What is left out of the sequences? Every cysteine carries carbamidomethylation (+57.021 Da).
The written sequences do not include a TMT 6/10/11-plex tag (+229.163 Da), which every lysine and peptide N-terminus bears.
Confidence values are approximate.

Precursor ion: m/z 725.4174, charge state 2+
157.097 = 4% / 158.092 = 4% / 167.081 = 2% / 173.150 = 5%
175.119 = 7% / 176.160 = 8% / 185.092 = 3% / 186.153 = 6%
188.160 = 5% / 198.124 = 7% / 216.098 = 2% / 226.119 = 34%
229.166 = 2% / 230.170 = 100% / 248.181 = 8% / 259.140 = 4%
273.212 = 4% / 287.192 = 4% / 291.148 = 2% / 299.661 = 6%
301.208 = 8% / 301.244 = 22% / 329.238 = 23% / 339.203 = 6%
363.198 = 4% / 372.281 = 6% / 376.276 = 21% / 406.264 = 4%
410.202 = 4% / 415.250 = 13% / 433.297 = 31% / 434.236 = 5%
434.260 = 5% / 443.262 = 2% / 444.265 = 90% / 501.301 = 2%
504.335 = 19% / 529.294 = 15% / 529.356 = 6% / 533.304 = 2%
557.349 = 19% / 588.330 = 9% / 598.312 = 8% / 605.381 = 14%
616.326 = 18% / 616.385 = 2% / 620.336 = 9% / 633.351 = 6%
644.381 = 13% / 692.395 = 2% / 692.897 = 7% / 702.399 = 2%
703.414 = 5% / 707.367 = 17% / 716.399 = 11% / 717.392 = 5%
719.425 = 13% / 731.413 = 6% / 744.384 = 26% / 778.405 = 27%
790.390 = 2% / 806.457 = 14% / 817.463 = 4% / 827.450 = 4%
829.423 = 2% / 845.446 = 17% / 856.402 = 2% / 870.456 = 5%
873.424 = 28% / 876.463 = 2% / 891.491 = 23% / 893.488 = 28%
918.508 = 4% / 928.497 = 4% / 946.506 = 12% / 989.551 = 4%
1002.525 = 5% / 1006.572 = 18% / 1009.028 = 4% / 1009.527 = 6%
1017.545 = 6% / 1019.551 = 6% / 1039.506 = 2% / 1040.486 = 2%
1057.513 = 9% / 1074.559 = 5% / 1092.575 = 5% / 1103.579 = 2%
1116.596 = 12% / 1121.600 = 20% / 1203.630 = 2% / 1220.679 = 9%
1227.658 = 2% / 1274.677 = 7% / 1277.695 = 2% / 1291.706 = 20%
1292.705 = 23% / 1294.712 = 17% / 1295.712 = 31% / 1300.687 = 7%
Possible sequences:
- VDISSNTAGK, probability 0.99
PTMs: only the fixed ones; Elemental formula: C56[13C]8H110N14[15N]2O21; Calculated monoisotopic mass: 1448.8241 Da; Share of listed intensity explained: 46%; Cleavages seen: 9 of 9; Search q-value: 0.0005; Protein match: Neutral alpha-glucosidase AB (GANAB, Q14697); Protein's organism: Homo sapiens; Measured neutral mass: 1448.820 Da; Order not fixed by the main ion series: none
Annotated peaks: 230.170 (intact tag); 301.244 (a_1+); 329.238 (b_1+); 376.276 (y_1+); 433.297 (y_2+); 444.265 (b_2+); 504.335 (y_3+); 529.356 (a_3+); 557.349 (b_3+); 605.381 (y_4+); 616.385 (a_4+); 644.381 (b_4+); 702.399 (y_5-NH3+); 703.414 (a_5+); 719.425 (y_5+); 731.413 (b_5+); 806.457 (y_6+); 827.450 (b_6-H2O+); 876.463 (y_7-NH3+); 893.488 (y_7+); 918.508 (a_7+); 928.497 (b_7-H2O+); 946.506 (b_7+); 989.551 (y_8-NH3+); 1006.572 (y_8+); 1017.545 (b_8+); 1074.559 (b_9+); 1103.579 (y_9-H2O+); 1121.600 (y_9+)

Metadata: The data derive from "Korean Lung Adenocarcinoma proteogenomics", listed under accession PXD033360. Sampled organism(s): Homo sapiens. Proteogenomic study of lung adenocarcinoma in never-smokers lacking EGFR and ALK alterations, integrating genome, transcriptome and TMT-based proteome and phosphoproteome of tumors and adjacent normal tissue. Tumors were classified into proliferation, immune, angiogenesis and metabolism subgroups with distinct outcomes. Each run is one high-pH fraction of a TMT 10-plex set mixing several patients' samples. Conditions of this sample: material: lung tissue; clinical group: never-smoker lung adenocarcinoma without EGFR or ALK alteration; extract: tryptic peptides, high-pH reversed-phase fraction, global proteome; fraction: 21. The sample was digested using trypsin. Instrument: Q Exactive (fragmentation by HCD).